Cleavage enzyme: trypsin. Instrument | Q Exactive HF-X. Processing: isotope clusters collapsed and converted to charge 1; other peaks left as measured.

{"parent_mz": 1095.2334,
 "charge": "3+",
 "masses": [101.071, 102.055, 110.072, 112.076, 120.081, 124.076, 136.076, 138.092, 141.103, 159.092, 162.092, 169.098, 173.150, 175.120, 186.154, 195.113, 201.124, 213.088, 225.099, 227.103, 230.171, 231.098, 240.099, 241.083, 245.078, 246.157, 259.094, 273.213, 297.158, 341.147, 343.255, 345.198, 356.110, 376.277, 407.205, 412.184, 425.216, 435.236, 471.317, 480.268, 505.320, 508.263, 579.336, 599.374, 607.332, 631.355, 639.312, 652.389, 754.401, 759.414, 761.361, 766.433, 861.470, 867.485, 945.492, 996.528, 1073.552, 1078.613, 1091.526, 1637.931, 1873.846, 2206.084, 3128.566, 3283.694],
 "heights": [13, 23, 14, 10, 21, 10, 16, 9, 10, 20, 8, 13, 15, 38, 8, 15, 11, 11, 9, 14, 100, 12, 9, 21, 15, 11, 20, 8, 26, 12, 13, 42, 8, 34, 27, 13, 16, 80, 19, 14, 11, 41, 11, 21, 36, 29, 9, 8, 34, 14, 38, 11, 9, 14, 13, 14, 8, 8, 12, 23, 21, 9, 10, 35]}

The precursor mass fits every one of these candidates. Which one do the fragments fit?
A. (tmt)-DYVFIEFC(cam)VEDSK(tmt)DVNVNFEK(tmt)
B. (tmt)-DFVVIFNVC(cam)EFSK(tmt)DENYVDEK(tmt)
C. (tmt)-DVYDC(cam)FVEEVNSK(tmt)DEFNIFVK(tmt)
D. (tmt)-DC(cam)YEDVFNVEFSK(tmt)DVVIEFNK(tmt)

(tmt)-DYVFIEFC(cam)VEDSK(tmt)DVNVNFEK(tmt), choice A.

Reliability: high, 99%
Assignments:
376.277	y1
505.320	y2
652.389	y3
766.433	y4
1078.613	y7
1637.931	y10
345.198	b1
508.263	b2
607.332	b3
754.401	b4
867.485	b5
996.528	b6
2206.084	b14
480.268	a2
579.336	a3
3283.694	precursor
102.055	immonium E
120.081	immonium F
136.076	immonium Y
230.171	tag ion